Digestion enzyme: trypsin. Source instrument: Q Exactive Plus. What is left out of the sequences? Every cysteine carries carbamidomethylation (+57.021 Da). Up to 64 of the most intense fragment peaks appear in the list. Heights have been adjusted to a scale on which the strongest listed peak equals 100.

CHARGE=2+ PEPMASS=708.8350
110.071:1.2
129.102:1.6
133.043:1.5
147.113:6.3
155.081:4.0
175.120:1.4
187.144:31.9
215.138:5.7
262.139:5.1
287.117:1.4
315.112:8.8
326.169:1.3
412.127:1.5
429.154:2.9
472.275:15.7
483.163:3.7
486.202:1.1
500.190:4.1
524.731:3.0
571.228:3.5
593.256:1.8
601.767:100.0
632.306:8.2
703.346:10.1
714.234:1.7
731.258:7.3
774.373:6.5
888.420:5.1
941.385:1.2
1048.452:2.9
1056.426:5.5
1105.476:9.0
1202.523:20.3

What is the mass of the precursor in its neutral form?
It is 1415.655 Da, since (m/z − 1.00728) × 2 gives that value.

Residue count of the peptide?
Length: 13 residues.

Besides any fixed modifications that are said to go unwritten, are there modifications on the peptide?
None to report.

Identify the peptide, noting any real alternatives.
* TIPGCNAACPLDK, 99%

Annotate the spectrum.
y11²⁺ at 601.767, a2 at 187.144, y11 at 1202.523, y4 at 472.275, y6 at 703.346, y10 at 1105.476, PGC internal at 315.112, y5 at 632.306, y7 at 774.373, y1 at 147.113, b2 at 215.138, y2 at 262.139, y8 at 888.420, PGCNA internal at 500.190, PG internal at 155.081, PGCNAA internal at 571.228, y9²⁺ at 524.731, PGCN internal at 429.154, y9 at 1048.452, y11-NH3²⁺ at 593.256, y1-H2O at 129.102, imm(C(cam)) at 133.043, PLD internal at 326.169, CPLD internal at 486.202

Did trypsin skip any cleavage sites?
No missed cleavages.

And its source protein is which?
acid phosphatase (NEZAVI_LOCUS8492, A0A9P0MQG2), residues 341 to 353.